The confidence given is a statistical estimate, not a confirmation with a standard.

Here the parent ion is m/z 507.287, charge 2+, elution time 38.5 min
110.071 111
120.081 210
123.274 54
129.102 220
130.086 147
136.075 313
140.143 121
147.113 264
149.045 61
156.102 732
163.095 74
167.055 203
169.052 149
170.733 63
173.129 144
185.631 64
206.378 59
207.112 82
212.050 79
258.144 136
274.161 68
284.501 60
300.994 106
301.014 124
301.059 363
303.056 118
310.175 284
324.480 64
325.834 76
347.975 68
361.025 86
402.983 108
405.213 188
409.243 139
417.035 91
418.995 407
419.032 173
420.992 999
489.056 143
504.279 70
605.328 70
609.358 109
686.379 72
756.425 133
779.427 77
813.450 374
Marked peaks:
| m/z | ion |
|---|---|
| 813.450 | y7 |
| 136.075 | immonium Y |
| 310.175 | y2 |
| 147.113 | y1 |
| 129.102 | y1-H2O |
| 120.081 | immonium F |
| 405.213 | b3 |
| 130.086 | y1-NH3 |
| 173.129 | a1 |
| 409.243 | y3 |
| 258.144 | b2 |
| 756.425 | y6 |
| 609.358 | y5 |
| 686.379 | b6-H2O |
| 605.328 | b5 |
Suggested sequence: K[Lactyl]GFTVVYK
ID confidence: 90%
Mods: lactylation on K1 | Chemical formula: C49H76N10O13 | Calculated mass: 1012.5593 Da | Explained intensity: 36% | Precursor neutral mass: 1012.559 Da | Order taken from the database: T4-V5

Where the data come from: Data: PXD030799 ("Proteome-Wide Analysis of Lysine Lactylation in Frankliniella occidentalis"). The material is from Frankliniella sp. BIOUG14947-G11. Conditions of this sample: material: whole insect; extract: anti-lactyllysine immunoaffinity enrichment. The digest was prepared with trypsin. Fragmentation was carried out by HCD, with Q Exactive HF as the instrument.